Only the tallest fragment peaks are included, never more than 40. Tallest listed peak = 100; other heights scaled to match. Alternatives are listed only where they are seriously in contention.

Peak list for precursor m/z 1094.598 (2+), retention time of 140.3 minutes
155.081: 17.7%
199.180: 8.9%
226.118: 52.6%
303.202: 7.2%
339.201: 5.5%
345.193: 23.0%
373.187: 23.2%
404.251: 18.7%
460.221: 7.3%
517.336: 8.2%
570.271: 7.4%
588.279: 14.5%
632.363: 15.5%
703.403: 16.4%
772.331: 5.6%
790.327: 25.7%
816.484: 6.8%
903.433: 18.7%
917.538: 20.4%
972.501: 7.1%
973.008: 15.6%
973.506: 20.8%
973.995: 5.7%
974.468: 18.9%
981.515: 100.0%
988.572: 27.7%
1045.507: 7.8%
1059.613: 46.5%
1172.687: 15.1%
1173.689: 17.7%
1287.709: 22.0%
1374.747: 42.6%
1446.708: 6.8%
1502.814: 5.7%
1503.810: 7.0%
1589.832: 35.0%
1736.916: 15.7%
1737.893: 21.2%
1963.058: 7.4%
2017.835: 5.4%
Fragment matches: y(20)(2+) = 981.515 | internal PGA = 226.118 | y(11) = 1059.613 | y(14) = 1374.747 | y(16) = 1589.832 | y(10) = 988.572 | internal PGAF = 373.187 | y(13) = 1287.709 | y(20)-17(2+) isotope = 973.506 | y(9) = 917.538 | y(4) = 404.251 | internal PG = 155.081 | y(12) isotope = 1173.689 | y(7) = 703.403 | y(17) = 1736.916 | y(20)-17(2+) = 973.008 | y(6) = 632.363 | y(12) = 1172.687 | internal PGAFSQ = 588.279 | a(2) = 199.180 | y(5) = 517.336 | internal PGAFS = 460.221 | y(3) = 303.202 | y(20)-18(2+) = 972.501 | y(15) isotope = 1503.810 | y(8) = 816.484 | y(15) = 1502.814 | internal LPGA = 339.201
Sequence: LLPGAFSQSDIAATLADITGVK, 0.99
Modifications: none
Elemental formula: C98H162N24O32
Theoretical neutral mass: 2187.1787 Da
Explained intensity: 80%
Protein match: Phosphoglycerol transferase (Bd1670, Q6MMG1)
Protein positions: 501-522
Neutral mass: 2187.181 Da

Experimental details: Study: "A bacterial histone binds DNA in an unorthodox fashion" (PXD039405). Recorded for this sample: organism: Bdellovibrio bacteriovorus; material: cells; extract: whole cell extract; method: Q Exactive, HCD, 120 min gradient. Cleaved with trypsin. Fragmentation method: HCD.